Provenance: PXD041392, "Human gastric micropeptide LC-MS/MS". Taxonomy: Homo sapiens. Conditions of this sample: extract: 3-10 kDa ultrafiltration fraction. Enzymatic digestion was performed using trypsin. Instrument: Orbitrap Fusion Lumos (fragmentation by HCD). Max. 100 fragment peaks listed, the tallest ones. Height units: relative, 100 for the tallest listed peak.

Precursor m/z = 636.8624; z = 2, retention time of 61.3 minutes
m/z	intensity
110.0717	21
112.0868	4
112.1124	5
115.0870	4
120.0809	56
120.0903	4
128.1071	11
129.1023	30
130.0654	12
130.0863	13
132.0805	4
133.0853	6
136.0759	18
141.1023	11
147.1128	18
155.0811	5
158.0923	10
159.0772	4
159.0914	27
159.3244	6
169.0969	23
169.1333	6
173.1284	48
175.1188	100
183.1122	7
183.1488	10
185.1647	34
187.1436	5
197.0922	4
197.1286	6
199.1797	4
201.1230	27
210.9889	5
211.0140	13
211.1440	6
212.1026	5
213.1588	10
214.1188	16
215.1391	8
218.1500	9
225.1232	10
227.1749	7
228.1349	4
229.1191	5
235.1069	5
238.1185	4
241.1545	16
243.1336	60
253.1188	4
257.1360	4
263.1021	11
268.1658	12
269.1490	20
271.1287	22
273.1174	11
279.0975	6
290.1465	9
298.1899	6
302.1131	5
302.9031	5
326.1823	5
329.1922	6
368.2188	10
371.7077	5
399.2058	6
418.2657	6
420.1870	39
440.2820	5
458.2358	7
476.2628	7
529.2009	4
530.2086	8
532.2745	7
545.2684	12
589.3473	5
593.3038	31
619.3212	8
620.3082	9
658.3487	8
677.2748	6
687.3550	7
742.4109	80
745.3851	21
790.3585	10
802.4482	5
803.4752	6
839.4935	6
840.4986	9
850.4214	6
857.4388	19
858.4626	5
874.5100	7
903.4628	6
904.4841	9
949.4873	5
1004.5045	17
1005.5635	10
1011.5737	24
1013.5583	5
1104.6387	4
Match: (+26.02)-AAVMATLLFPGR, 85%
PTMs: an acetaldehyde adduct on the N-terminus | Calculated mass: 1271.7060 Da | Precursor mass error: +3.3 ppm | Share of listed intensity explained: 21% | Backbone bonds with an ion: 8 of 11 | Protein match: Methylthioribulose-1-phosphate dehydratase (APIP, Q96GX9) | Residues: 120-131 | Species: Homo sapiens | Residues whose order the peaks leave open: A1-A2, T6-L7, P10-G11
What each peak is: 175.1188 y(1) | 329.1922 y(3) | 476.2628 y(4) | 589.3473 y(5) | 803.4752 y(7) | 874.5100 y(8) | 1005.5635 y(9) | 1104.6387 y(10) | 169.0969 b(2) | 268.1658 b(3) | 399.2058 b(4) | 158.0923 y(1)-NH3 | 141.1023 a(2) | 112.0868 Imm-R-NH3 | 120.0809 Imm-F